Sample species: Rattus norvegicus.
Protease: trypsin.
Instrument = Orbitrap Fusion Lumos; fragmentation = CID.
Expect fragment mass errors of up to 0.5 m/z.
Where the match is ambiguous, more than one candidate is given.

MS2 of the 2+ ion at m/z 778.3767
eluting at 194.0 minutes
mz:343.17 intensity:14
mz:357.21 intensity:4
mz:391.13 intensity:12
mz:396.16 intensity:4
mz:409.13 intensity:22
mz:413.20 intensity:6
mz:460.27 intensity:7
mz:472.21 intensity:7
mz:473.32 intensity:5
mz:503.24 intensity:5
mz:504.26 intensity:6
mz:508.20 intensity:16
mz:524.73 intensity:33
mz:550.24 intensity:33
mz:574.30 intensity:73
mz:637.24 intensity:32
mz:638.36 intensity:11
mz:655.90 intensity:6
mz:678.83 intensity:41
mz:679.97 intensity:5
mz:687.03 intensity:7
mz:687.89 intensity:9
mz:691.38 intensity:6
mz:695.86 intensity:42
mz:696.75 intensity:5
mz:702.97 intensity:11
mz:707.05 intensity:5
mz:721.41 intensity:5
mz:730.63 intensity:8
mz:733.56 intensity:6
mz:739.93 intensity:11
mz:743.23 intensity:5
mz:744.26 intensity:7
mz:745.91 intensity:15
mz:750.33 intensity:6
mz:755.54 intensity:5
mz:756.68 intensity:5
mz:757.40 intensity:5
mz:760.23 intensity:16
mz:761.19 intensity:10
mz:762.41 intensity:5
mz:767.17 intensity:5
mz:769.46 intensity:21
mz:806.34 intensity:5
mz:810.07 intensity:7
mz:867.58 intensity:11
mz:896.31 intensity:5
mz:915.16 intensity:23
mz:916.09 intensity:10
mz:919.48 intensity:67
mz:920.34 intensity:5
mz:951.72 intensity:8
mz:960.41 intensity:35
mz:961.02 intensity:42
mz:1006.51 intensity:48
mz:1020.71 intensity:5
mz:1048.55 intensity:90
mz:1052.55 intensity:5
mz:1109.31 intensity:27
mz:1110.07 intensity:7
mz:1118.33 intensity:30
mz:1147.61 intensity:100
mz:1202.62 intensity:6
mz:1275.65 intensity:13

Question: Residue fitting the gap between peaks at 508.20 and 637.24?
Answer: The gap equals 129.04 and corresponds to glutamate (E), which has a residue mass of 129.04.

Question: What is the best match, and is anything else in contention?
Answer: (tmt)-ITSC(cam)DIEVQDF
Match probability: 0.99
Other possibilities: none close

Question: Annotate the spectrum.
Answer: b1 at 343.17, y3-H2O at 391.13, y3 at 409.13, a3 at 503.24, y4 at 508.20, y5 at 637.24, y5 iso1 at 638.36, b4 at 691.38, y6 at 750.33, p-H2O(2+) at 769.46, b5 at 806.34, b6 at 919.48, b6 iso1 at 920.34, b7 at 1048.55, b8 at 1147.61, b9 at 1275.65

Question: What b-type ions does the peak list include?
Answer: b1, b4, b5, b6, b7, b8 and b9.

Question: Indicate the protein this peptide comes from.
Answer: Cytochrome P450 2D10 (Cyp2d10, P12939), residues 380 to 390; number of other genes with the same peptide: 2.

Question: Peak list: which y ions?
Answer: y3, y4, y5 and y6.

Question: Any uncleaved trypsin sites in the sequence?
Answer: No missed cleavages.